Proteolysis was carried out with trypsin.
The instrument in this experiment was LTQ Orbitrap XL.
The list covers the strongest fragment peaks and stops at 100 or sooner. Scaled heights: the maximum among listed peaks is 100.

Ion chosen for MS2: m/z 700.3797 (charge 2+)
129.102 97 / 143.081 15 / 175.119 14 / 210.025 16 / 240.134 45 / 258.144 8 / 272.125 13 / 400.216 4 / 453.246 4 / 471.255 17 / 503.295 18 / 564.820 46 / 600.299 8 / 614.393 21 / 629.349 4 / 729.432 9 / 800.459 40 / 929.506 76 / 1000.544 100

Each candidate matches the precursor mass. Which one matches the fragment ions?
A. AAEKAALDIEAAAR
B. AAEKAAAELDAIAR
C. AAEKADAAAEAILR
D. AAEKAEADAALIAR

AAEKAEADAALIAR, choice D.

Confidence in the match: confident, 99%
Identified fragments: 143.08 [b2], 175.12 [y1], 240.13 [EK-H2O internal], 258.14 [EK internal], 272.13 [b3], 400.22 [b4], 453.25 [b5-H2O], 471.26 [b5], 564.82 [y11++], 600.30 [b6], 614.39 [y6], 629.35 [y12++], 729.43 [y7], 800.46 [y8], 929.51 [y9], 1000.54 [y10]